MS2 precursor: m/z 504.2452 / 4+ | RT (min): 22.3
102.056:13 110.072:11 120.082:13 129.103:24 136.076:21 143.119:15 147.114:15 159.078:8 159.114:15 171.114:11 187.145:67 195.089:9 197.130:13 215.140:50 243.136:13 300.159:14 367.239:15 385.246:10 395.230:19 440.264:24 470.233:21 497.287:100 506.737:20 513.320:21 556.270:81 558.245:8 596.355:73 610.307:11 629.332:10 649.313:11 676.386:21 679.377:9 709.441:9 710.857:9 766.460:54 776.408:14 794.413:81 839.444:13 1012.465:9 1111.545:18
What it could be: {"GELMYYLKADGSKHMDR": "90%"}
Modified residues: none; Molecular formula: C87H136N24O27S2; Calculated mass: 2012.9448 Da; Precursor error: +3.4 ppm; Backbone bonds with an ion: 4 of 16; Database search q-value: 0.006; Observed mass: 2012.952 Da; Order taken from the database: G1-L3, M4-Y5, L7-K13, H14-R17
What each peak is:
102.056 13 E immonium
110.072 11 H immonium
120.082 13 ?
129.103 24 ?
136.076 21 Y immonium
143.119 15 ?
147.114 15 ?
159.078 8 a2
159.114 15 ?
171.114 11 ?
187.145 67 ?
195.089 9 ?
197.130 13 ?
215.140 50 ?
243.136 13 ?
300.159 14 b3
367.239 15 ?
385.246 10 ?
395.230 19 ?
440.264 24 ?
470.233 21 ?
497.287 100 ?
506.737 20 ?
513.320 21 ?
556.270 81 ?
558.245 8 y4
596.355 73 ?
610.307 11 ?
629.332 10 y11²⁺
649.313 11 ?
676.386 21 ?
679.377 9 ?
709.441 9 ?
710.857 9 y12²⁺
766.460 54 ?
776.408 14 ?
794.413 81 ?
839.444 13 ?
1012.465 9 ?
1111.545 18 ?
Likely also present: EIGLVGPPAR [z=2] - b2 243.136, y4 440.264, y5 497.287, y6 596.355, y7 709.441, y8 766.460

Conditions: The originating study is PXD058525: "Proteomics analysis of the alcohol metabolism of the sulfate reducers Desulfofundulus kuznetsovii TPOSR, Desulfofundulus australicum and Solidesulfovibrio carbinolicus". Experimental condition: material: cells; genotype: wild type; treatment: electron donor: methanol; dose: 20 mM; medium: sulfate basal medium with cobalt and vitamin B12; time: mid-exponential phase. Cleavage enzyme: trypsin. MS2 spectra: HCD, acquired on Orbitrap Exploris 480.